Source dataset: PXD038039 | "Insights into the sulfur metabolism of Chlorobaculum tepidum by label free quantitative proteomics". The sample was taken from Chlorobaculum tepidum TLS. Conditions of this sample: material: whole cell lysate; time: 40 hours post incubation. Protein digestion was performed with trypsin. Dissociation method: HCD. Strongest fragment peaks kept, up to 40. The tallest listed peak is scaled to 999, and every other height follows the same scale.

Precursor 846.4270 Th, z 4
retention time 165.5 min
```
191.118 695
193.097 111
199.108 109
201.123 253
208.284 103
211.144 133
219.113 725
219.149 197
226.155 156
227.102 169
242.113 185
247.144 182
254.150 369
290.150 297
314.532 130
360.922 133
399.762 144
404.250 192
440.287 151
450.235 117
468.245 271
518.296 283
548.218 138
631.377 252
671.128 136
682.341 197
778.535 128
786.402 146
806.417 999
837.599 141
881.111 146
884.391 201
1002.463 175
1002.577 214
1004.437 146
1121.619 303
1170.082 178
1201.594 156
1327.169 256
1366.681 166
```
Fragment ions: 191.118 = a2+; 219.113 = b2+; 254.150 = int. PGV; 290.150 = b3+; 404.250 = y3+; 440.287 = int. LVIN; 468.245 = int. PGVVD; 518.296 = y4+; 548.218 = int. VDWM(ox); 631.377 = y5+; 1121.619 = y9+; 1170.082 = y19++
Call: AFASTPGVVDVDWM(ox)VEADQKVYDLVINKEK
Probability: 60%